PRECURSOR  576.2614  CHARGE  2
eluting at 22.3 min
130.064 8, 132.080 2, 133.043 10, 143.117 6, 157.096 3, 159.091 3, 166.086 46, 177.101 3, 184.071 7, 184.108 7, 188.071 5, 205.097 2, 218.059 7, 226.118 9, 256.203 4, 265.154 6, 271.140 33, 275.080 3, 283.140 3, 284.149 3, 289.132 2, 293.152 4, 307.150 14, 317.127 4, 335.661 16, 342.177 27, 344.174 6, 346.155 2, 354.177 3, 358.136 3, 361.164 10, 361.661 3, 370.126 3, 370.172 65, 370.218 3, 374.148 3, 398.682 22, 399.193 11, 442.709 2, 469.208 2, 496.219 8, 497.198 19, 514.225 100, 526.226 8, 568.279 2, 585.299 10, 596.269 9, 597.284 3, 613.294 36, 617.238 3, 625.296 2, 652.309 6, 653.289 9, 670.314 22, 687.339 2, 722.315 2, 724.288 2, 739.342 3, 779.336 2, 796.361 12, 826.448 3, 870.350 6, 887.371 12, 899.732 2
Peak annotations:
166.086 → y1
265.154 → y2
157.096 → b1
271.140 → b2
342.177 → b3
514.225 → b5
613.294 → b6
670.314 → b7
887.371 → b9
496.219 → b5-H2O
497.198 → b5-NH3
596.269 → b6-NH3
652.309 → b7-H2O
653.289 → b7-NH3
585.299 → a6
218.059 → internal-GC(+57.02)
275.080 → internal-GC(+57.02)G
317.127 → internal-VGC(+57.02)
358.136 → internal-NAGD
374.148 → internal-VGC(+57.02)G
133.043 → imm. C(cam)
ID: (+57.02)-VNAGDVGC(+57.02)GVF
Reliability: 90%
Molecular formula: C48H74N14O17S; Precursor error: +0.5 ppm; Explained intensity: 57%; Bonds covered: 8 of 10; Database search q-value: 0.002; Protein's organism: Mus musculus; Order taken from the database: G4-D5, C8-G9

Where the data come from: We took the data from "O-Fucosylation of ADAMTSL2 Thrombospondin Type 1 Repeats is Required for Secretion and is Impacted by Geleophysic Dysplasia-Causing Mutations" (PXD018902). The sample was prepared from Mus musculus. Sample details: strain: HEK293T (expression host); material: purified recombinant ADAMTSL2-Myc-6xHis protein. Enzyme: chymotrypsin. Which instrument and fragmentation? Q Exactive and HCD.